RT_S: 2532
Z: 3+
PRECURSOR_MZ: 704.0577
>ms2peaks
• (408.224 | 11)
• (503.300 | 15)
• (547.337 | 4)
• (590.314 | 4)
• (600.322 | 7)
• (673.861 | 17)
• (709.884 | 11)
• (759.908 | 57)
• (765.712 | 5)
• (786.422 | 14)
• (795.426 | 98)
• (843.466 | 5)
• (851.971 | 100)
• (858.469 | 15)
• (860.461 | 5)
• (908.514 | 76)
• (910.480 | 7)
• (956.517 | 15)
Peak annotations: 408.224 b(3), 503.300 y(5), 600.322 y(11)++, 673.861 y(12)++, 759.908 y(14)++, 786.422 y(15)-H2O++, 795.426 y(15)++, 843.466 y(16)-NH3++, 851.971 y(16)++, 908.514 y(17)++, 956.517 y(9)
Candidates, best first:
1) FFIIATAFSRPQIDAIGSR - high
Theoretical neutral mass: 2109.1371 Da
Precursor mass error: +6.7 ppm
Intensity explained: 89%
Order not shown by the fragments: T6-A7, S9-R10, P11-D14, A15-R19

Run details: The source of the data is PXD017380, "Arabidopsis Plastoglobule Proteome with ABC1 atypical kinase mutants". Source organism: Arabidopsis thaliana. Sample conditions: strain: Col-0; time: 2.5 weeks growth; medium: soil, 16 hour photoperiod. The digest was prepared with trypsin. Instrument for these spectra: Q Exactive.